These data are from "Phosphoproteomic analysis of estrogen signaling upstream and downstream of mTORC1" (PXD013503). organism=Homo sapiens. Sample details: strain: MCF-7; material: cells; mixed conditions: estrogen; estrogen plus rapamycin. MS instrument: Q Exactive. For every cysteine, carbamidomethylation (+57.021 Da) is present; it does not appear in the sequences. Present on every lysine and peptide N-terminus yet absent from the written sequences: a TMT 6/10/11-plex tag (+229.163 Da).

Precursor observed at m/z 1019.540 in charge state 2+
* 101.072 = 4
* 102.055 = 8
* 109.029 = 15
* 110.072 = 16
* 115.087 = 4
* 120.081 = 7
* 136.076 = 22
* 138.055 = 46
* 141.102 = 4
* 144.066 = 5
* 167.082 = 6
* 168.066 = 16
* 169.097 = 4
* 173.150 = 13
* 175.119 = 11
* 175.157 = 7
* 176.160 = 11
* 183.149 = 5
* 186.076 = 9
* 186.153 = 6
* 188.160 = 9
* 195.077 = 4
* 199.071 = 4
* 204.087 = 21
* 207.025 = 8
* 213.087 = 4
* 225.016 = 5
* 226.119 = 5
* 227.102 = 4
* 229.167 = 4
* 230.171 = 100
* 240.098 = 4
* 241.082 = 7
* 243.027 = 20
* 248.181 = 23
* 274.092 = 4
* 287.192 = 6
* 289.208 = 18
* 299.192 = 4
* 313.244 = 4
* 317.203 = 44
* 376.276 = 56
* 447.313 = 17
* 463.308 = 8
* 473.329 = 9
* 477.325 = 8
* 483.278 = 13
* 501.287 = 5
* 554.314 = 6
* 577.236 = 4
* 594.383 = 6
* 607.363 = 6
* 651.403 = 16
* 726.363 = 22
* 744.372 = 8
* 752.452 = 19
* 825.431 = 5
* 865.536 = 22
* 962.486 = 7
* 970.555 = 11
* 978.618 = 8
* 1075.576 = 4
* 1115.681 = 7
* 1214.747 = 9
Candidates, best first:
#1 SPS(ph)AGDVHILTGFAK: 80%
#2 S(ph)PSAGDVHILTGFAK: 20%
Annotation (top candidate): 376.276 = y1, 447.313 = y2, 594.383 = y3, 651.403 = y4, 752.452 = y5, 865.536 = y6, 978.618 = y7, 1115.681 = y8, 1214.747 = y9, 317.203 = b1, 483.278 = b3-H3PO4, 554.314 = b4-H3PO4, 726.363 = b6-H3PO4, 825.431 = b7-H3PO4, 962.486 = b8-H3PO4, 1075.576 = b9-H3PO4, 289.208 = a1, 970.555 = precursor-H3PO4^2, 463.308 = int. VHIL, 110.072 = immonium H, 120.081 = immonium F, 230.171 = tag ion